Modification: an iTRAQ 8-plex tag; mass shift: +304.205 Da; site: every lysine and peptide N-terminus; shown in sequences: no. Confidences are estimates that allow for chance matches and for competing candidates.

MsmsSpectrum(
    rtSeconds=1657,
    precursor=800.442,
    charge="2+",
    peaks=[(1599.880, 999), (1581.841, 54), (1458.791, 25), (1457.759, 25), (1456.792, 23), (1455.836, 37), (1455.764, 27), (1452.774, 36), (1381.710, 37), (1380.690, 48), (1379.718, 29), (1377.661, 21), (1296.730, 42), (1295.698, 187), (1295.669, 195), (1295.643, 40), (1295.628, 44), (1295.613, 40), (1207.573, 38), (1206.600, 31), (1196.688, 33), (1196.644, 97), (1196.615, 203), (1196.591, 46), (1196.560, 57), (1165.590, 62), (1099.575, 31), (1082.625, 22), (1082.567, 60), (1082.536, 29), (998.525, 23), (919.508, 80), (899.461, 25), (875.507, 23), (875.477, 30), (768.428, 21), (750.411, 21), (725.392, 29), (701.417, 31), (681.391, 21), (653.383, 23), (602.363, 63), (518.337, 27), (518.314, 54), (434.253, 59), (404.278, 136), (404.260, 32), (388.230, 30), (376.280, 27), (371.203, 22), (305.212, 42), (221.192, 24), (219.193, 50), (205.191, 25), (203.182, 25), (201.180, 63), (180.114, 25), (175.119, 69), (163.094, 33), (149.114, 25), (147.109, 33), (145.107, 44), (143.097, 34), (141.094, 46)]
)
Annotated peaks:
- 175.12: y1 +R
- 388.23: y4 +GGV
- 602.36: y6 +TI
- 701.42: y7 +V
- 919.51: y9 +SM
- 1082.57: y10 +Y
- 1196.62: y11 +N
- 404.28: b1 +V
- 681.39: b3 +NY
- 768.43: b4 +S
- 899.46: b5 +M
- 998.53: b6 +V
- 1099.58: b7 +T
- 371.20: y4-NH3
- 750.41: b4-H2O
- 1082.54: b7-NH3
- 376.28: a1
- 653.38: a3
- 1599.88: precursor
- 305.21: cleaved tag
Peptide candidates:
  VNYSMVTIGGVR [very strong, 99%]
Modifications: only the fixed ones
Calculated mass: 1598.8757 Da
Explained intensity: 50%
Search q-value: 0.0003
Protein's organism: Thermococcus eurythermalis
Observed mass: 1598.869 Da

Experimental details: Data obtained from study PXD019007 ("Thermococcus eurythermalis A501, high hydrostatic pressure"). This sample is of Thermococcus eurythermalis origin. Quantitative proteomics of the hyperthermophilic, piezophilic archaeon Thermococcus eurythermalis A501 under extreme stresses, here high hydrostatic pressure. Cells grown at 40 MPa (at 85°C and 95°C) were compared with the optimal condition (85°C, pH 7, 2.3% NaCl, 10 MPa), using quadruplicate cultures and 8-plex iTRAQ labelling. The digesting enzyme was trypsin. The experiment used TripleTOF 5600 as its mass spectrometer.